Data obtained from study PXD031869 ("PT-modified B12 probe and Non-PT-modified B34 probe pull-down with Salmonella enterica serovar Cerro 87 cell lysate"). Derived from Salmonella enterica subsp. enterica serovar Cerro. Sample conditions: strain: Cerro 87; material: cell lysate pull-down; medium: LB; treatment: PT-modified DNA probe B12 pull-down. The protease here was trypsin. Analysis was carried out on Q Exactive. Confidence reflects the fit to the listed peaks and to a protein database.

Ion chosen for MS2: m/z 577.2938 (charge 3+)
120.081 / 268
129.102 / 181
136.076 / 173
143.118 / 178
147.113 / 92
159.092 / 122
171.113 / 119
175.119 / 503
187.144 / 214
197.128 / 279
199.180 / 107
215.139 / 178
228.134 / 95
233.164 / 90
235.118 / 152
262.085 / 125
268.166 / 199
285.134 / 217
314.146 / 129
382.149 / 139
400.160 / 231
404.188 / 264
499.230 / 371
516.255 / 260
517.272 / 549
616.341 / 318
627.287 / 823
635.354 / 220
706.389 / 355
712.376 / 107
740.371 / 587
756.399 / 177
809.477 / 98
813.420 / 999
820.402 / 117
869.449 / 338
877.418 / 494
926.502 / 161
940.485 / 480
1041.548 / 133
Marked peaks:
175.119: y1 +R
404.188: y3 +ND
517.272: y4 +L
616.341: y5 +V
820.402: y7 +GM[Oxidation]
877.418: y8 +G
285.134: b2 +HF
400.160: b3 +D
499.230: b4 +V
627.287: b5 +Q
314.146: b5++
740.371: b6 +L
756.399: y7-CH4SO
813.420: y8-CH4SO
926.502: y9-CH4SO
382.149: b3-H2O
712.376: a6
143.118: int(LG-CO)
171.113: int(LG)
228.134: int(VQ)
262.085: int(GGM[Oxidation])
120.081: F immonium
Best match: HFDVQLLGGM[Oxidation]VLNDR, almost certain
Precursor mass error: -1.3 ppm; Intensity explained: 66%; Observed mass: 1728.860 Da; Stretches of unproven order: H1-F2, G9-M10, N13-D14